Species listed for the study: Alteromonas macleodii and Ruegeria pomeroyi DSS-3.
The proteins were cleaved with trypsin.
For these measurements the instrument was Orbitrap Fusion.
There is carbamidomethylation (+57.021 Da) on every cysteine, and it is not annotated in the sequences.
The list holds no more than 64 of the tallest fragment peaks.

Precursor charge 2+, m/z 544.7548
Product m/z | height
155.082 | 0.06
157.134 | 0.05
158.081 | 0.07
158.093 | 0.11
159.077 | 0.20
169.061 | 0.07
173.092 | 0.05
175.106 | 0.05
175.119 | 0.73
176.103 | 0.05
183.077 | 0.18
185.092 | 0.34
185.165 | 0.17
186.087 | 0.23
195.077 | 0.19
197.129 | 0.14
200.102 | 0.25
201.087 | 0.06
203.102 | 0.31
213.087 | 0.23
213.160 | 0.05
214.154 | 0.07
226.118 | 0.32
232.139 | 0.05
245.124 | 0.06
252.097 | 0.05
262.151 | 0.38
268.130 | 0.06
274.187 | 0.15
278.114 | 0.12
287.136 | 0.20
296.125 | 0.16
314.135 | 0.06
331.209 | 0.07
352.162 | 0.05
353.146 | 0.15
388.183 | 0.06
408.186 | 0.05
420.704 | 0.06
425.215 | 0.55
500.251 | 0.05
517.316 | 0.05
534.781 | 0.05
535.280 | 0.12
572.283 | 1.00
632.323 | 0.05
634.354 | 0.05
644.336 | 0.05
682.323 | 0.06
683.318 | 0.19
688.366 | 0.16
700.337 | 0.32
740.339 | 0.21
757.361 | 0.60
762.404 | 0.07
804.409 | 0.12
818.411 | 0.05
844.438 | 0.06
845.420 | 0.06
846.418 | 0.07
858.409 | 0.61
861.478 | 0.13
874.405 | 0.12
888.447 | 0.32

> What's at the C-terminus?
It is arginine (R).

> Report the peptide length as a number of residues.
Peptide length = 9 residues.

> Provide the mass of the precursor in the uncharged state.
1087.495 Da, where the mass equals 2 times (m/z − 1.00728).

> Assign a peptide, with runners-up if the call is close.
{"ETTGQFYSR": 0.99}

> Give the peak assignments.
572.283,y4
175.119,y1
858.409,y7
757.361,y6
425.215,y3
262.151,y2
700.337,y5
203.102,a2
213.087,b2-H2O
186.087,int(GQ)
740.339,y6-NH3
287.136,int(TGQ)
159.077,int(TG)
683.318,y5-NH3
158.093,y1-NH3
388.183,int(TTGQ)
420.704,y7-H2O^2+
245.124,y2-NH3
314.135,b3-H2O
408.186,y3-NH3

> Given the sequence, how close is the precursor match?
m/z (calc) = 544.7540; error = +1.5 ppm.

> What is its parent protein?
Aminomethyl transferase family protein (SPO0564, Q5LVY1, Ruegeria pomeroyi), residues 394 to 402.